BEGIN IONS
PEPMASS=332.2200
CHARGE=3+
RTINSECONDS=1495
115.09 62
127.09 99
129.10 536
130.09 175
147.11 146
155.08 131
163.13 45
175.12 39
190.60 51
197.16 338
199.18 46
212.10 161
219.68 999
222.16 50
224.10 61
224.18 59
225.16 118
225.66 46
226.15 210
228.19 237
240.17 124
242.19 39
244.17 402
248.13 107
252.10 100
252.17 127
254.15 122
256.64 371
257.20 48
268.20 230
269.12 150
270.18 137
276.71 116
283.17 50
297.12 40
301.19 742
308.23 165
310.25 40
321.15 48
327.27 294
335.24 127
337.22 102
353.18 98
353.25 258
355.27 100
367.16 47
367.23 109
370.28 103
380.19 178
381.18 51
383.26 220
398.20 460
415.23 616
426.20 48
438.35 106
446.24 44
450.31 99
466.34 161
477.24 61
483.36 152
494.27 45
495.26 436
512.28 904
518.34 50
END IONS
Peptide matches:
- KKILPNGPK (fairly confident)
Modified residues: none; Formula: C46H83N13O11; Precursor mass error: +4.7 ppm; Share of listed intensity explained: 57%; Bond coverage: 7 of 8
Fragment ions: int(GP-CO) 127.09, b2^2 129.10, y1-NH3 130.09, y1 147.11, int(GP) 155.08, int(PN) 212.10, y2-H2O 226.15, b2-NH3 240.17, b4^2 242.19, y2 244.17, y5-NH3^2 248.13, y5^2 256.64, b2 257.20, int(PNG) 269.12, y3-H2O 283.17, y3 301.19, b3-NH3 353.25, int(KIL) 355.27, b3 370.28, y4-NH3 398.20, y4 415.23, b4-NH3 466.34, b4 483.36, y5-NH3 495.26, y5 512.28

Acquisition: Species sampled: Homo sapiens. Enzyme used for proteolysis: trypsin. The technique used to fragment the peptides was HCD.